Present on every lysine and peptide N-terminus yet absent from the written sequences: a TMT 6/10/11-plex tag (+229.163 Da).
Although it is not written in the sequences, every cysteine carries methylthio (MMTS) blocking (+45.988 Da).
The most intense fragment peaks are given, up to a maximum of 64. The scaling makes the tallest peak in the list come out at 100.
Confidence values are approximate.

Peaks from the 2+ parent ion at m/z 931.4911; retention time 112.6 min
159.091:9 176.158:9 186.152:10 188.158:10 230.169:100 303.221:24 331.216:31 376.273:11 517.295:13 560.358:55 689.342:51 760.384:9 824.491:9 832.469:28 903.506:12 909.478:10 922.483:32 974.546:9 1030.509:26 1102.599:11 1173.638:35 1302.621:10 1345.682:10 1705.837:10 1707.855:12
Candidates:
- TWGDAGAAAGGGTPSK - confident, 99%
Modifications: only the fixed ones; Calculated monoisotopic mass: 1860.9736 Da; Precursor mass error: -3.2 ppm; Explained intensity: 87%; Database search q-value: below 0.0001; Protein's organism: Rattus norvegicus; Observed mass: 1860.968 Da; Order taken from the database: G3-D4, G6-A7, G10-T13, P14-S15
Annotation:
159.091 imm. W
230.169 intact tag
303.221 a1
331.216 b1
376.273 y1
517.295 b2
560.358 y3
689.342 b4
760.384 b5
832.469 y7
903.506 y8
922.483 prec-H2O^2+
974.546 y9
1030.509 b9
1102.599 y11
1173.638 y12
1302.621 b13
1345.682 y14

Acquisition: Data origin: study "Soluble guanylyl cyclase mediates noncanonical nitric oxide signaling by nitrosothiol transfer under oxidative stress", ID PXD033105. The study's record names Mus musculus and Rattus norvegicus. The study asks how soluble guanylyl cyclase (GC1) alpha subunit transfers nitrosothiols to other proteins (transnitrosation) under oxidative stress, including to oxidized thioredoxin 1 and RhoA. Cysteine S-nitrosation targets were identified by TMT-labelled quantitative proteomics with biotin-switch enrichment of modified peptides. Digestion of the proteins employed trypsin. Instrument: Q Exactive HF.